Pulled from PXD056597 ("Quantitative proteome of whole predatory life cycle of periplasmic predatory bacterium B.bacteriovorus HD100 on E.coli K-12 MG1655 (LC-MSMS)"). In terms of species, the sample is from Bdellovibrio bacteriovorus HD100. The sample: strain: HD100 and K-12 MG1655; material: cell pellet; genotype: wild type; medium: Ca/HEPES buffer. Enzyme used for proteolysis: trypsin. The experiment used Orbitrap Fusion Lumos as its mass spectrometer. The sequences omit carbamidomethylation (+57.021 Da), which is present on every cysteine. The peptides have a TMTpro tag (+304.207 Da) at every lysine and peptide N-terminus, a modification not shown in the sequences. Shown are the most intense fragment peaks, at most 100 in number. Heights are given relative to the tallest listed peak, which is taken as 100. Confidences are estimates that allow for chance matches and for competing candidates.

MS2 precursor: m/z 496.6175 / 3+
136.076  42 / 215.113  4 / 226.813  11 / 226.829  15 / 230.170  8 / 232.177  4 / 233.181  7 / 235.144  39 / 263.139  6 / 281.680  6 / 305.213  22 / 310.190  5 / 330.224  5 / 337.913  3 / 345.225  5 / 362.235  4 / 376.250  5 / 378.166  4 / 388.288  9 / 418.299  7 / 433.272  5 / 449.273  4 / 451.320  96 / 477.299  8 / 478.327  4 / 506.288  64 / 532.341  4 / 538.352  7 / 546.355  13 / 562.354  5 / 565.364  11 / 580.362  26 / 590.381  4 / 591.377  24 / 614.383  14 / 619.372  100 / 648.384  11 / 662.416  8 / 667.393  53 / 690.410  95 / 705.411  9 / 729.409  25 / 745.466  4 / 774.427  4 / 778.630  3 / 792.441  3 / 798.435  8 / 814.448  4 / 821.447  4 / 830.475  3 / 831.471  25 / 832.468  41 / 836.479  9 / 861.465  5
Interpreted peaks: 281.68 y2-H2O++ | 305.21 whole tag | 362.24 b1+ | 451.32 y1+ | 506.29 b3+ | 562.35 y2-H2O+ | 580.36 y2+ | 591.38 a4+ | 619.37 b4+ | 662.42 a5+ | 667.39 y3+ | 690.41 b5+ | 798.44 y4+ | 821.45 b6+
Rank 1: GSGLAMSEK
ID confidence: very high, 99%
PTMs: only the fixed ones | Error: -0.3 ppm | Bonds covered: 7 of 8 | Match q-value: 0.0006